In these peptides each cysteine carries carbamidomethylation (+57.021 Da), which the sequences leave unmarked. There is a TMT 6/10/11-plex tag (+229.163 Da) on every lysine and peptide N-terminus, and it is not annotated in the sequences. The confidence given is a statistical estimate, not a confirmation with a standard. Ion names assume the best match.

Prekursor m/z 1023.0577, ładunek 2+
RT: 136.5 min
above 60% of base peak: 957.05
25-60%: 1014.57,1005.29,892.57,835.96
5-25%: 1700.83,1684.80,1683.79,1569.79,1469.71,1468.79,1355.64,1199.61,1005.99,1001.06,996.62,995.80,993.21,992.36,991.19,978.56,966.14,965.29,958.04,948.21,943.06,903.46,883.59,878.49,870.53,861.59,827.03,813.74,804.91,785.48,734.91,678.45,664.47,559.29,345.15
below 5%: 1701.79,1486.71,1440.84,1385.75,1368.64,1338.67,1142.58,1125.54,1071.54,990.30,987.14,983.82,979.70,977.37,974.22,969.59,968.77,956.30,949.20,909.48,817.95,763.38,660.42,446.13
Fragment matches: 1142.58 y11+, 1385.75 y13+ +SR, 1486.71 y14+ +T, 1700.83 y16+ +TL, 345.15 b1+ +D, 446.13 b2+ +T, 559.29 b3+ +L, 660.42 b4+ +T, 903.46 b6+ +SR, 1071.54 b8+ +PA, 1199.61 b9+ +Q, 1355.64 b11+ +GV, 678.45 b11++, 1468.79 b12+ +I, 1569.79 b13+ +T, 785.48 b13++, 835.96 b14++ +T, 892.57 b15++ +L, 957.05 b16++ +E, 1125.54 y11-NH3+, 1368.64 y13-NH3+, 1683.79 y16-NH3+, 1338.67 b11-NH3+, 827.03 b14-H2O++, 883.59 b15-H2O++, 1440.84 a12+, 734.91 b12++ or y14-H2O++, 1684.80 y16-NH3+ 13C, 1701.79 y16+ 13C
Ranked matches: {"DTLTSRPAQGVITTLEN": "very high, 99%"}
Modified residues: only the fixed ones | Theoretical neutral mass: 2044.1003 Da | Share of listed intensity explained: 56% | Bond coverage: 13 of 16 | Source protein: Fibronectin (Fn1, P11276) | Taxon: Mus musculus | Stretches of unproven order: S5-R6, P7-A8, G10-V11

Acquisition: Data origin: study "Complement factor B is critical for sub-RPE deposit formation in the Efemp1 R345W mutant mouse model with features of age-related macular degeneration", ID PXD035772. Sample origin: Mus musculus. Cleaved with trypsin. Measured on Orbitrap Fusion Lumos (CID). MS2 resolution: low (0.5 m/z tolerance).